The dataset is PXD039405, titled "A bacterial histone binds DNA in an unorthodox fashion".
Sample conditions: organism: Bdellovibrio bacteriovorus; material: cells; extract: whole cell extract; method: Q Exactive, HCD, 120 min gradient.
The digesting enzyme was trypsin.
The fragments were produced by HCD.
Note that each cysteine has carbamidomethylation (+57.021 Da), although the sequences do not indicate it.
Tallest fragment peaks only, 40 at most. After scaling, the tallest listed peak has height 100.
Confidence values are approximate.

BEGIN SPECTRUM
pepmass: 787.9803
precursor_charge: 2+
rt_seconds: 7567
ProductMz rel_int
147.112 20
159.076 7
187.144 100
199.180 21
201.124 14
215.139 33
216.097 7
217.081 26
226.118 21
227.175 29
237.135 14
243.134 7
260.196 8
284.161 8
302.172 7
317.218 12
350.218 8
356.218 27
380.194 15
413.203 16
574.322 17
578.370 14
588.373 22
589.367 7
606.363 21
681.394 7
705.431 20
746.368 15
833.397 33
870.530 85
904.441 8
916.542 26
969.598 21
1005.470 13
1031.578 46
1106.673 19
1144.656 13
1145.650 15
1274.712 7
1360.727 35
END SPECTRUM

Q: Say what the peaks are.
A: 147.112: y1, 260.196: y2, 870.530: y8, 969.598: y9, 1106.673: y10, 227.175: b2, 356.218: b3, 606.363: b5, 705.431: b6, 199.180: a2, 578.370: a5, 350.218: internal IHV, 380.194: internal EIH

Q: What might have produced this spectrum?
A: IIEIHVPAILESLK
Confidence in the match: near certain
Further peaks fit a co-eluting peptide: TISEIDSQISQLIK, charge 2, m/z 787.94; its peaks: 215.139: b2, 302.172: b3, 588.373: y5, 916.542: y8, 1031.578: y9, 1144.656: y10, 1360.727: y12